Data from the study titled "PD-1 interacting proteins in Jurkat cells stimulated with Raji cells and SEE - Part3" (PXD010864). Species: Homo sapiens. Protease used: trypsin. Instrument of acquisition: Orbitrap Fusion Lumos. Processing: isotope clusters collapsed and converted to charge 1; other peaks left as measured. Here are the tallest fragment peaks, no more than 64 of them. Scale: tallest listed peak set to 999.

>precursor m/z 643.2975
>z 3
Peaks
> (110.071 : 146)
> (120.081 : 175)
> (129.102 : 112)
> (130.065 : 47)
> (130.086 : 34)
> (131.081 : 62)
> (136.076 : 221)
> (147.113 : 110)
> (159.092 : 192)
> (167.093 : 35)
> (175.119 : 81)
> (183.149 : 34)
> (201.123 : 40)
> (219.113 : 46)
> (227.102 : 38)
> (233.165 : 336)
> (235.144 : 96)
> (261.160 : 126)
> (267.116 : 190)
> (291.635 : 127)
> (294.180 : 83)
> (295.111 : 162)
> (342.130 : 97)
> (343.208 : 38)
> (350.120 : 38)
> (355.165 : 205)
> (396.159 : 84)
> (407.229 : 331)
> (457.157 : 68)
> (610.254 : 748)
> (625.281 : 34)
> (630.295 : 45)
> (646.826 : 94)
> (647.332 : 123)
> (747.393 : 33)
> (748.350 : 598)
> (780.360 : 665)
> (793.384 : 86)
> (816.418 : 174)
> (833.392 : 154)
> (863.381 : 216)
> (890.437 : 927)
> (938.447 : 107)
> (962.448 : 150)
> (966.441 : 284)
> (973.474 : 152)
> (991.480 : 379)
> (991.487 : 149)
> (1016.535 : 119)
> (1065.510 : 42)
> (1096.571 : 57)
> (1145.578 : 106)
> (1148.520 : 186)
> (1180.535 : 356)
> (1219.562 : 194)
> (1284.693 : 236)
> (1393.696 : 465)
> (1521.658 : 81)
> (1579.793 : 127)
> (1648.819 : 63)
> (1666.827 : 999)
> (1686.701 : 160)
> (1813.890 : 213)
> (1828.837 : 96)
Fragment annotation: y1 (147.113), y3 (407.229), y6 (748.350), y7 (863.381), y8 (962.448), y9 (1148.520), y10 (1219.562), b4 (610.254), b5^2 (355.165), b6 (780.360), b7 (966.441), b8 (1065.510), b9 (1180.535), b12 (1521.658), y1-H2O (129.102), y1-NH3 (130.086), b10-H2O^2 (630.295), a7 (938.447), internal-PE (227.102), internal-DPE (342.130), internal-DPED (457.157), immonium H (110.071), immonium F (120.081), immonium Y (136.076), immonium W (159.092)
Best candidate: HMFH(cam)VAWVDPEDPYK, probability 25%; alternatively H(cam)MFHVAWVDPEDPYK, probability 20%; alternatively HM(cam)FHVAWVDPEDPYK, probability 20%; alternatively (cam)-HMFHVAWVDPEDPYK, probability 5%
The site of the modification is ambiguous.
Measured neutral mass: 1926.871 Da